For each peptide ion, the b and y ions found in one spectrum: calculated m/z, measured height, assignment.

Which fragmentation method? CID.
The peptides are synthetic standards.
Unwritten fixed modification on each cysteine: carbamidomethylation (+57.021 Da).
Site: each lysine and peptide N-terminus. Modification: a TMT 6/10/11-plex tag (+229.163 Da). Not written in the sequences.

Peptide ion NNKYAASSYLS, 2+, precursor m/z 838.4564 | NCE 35
	"1332.700","1" y10
	"1294.716","2" b8
	"1207.684","2" b7
	"1120.651","4" b6
	"1049.614","4" b5
	"978.577","3" b4
	"815.514","4" b3
	"785.935","100" b10++
	"729.393","61" b9++
	"698.336","1" y7
	"647.861","53" b8++
	"604.345","14" b7++
	"560.829","17" b6++
	"525.311","11" b5++
	"458.256","1" b2

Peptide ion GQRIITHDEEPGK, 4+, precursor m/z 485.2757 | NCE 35
	"704.873","71" b10++
	"659.393","2" y4
	"640.351","12" b9++
	"575.830","9" b8++
	"530.350","32" y3
	"521.609","1" b12+++
	"518.317","7" b7++
	"502.602","10" b11+++
	"470.251","100" b10+++
	"433.297","18" y2
	"427.237","22" b9+++
	"384.223","10" b8+++
	"376.276","4" y1
	"265.679","45" y3++

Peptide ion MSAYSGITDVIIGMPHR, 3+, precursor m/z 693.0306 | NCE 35
	"1367.708","4" b11
	"1254.624","9" b10
	"1155.555","23" b9
	"1138.604","16" y10
	"1040.528","11" b8
	"1037.556","9" y9
	"951.986","14" b16++
	"939.481","19" b7
	"922.529","6" y8
	"826.397","31" b6
	"823.461","38" y7
	"815.424","7" y15++
	"779.906","6" y14++
	"769.375","32" b5
	"710.377","59" y6
	"698.374","2" y13++
	"682.343","23" b4
	"626.348","48" y11++
	"597.293","100" y5
	"569.805","26" y10++
	"540.271","32" y4
	"519.280","9" b3
	"461.768","5" y8++
	"448.243","3" b2
	"412.234","3" y7++
	"409.231","31" y3
	"361.211","1" b1
	"312.178","2" y2
	"299.150","2" y5++